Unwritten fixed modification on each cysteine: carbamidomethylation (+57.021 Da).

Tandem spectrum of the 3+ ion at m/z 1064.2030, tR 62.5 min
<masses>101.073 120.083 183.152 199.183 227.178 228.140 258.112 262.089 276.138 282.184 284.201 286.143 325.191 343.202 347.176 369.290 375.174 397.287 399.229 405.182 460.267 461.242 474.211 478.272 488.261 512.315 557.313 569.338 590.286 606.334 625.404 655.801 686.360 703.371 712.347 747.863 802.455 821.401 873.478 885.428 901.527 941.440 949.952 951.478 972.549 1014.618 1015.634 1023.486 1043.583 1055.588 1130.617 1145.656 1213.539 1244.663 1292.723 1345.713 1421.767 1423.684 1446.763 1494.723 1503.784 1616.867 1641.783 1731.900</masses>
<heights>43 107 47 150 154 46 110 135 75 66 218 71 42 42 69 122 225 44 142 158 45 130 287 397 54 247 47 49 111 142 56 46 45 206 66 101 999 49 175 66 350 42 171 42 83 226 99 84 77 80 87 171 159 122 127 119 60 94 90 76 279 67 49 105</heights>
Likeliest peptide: M(+15.99)NIINGGSHSDAPIAFQEFMIVPVGAPSFK
Reliability: very strong
Calculated monoisotopic mass: 3189.5627 Da
Matched intensity: 62%
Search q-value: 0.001
Protein match: Enolase (eno, A0AAW9JYH5)
Position in protein: 147-176
Taxon: Carnobacterium maltaromaticum
Precursor neutral mass: 3189.587 Da
Specificity: one end was not made by the enzyme
Order not shown by the fragments: M1-N2, N5-A12, P23-V24, G25-A26, P27-K30
Peaks accounted for: y4 478.272; y6 +GA 606.334; y8 +PV 802.455; y9 +V 901.527; y10 +I 1014.618; y11 +M 1145.656; y12 +F 1292.723; y13 +E 1421.767; b2 +M(+15.99)N 262.089; b3 +I 375.174; b4 +I 488.261; b12 1213.539; b13^2+ +P 655.801; b14 +I 1423.684; b14^2+ 712.347; b15 +A 1494.723; b15^2+ 747.863; b16 +F 1641.783; b16^2+ 821.401; b17^2+ +Q 885.428; b18^2+ +E 949.952; b19^2+ +F 1023.486; y4-17 461.242; b18-17^2+ 941.440; a3 347.176; a4 460.267; int II-28 199.183; int II 227.178; int QE 258.112; int FQ 276.138; int API 282.184; int PVGA 325.191; int FQE 405.182; int PIAFQ 557.313; int PIAFQE 686.360; imm(Q) 101.073; imm(F) 120.083

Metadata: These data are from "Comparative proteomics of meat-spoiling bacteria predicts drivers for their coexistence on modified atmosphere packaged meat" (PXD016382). Sample conditions: material: bacterial cells; medium: meat simulation medium; time: exponential growth phase. Enzymatic digestion was performed using trypsin. Instrument: Q Exactive HF-X; fragmentation: HCD.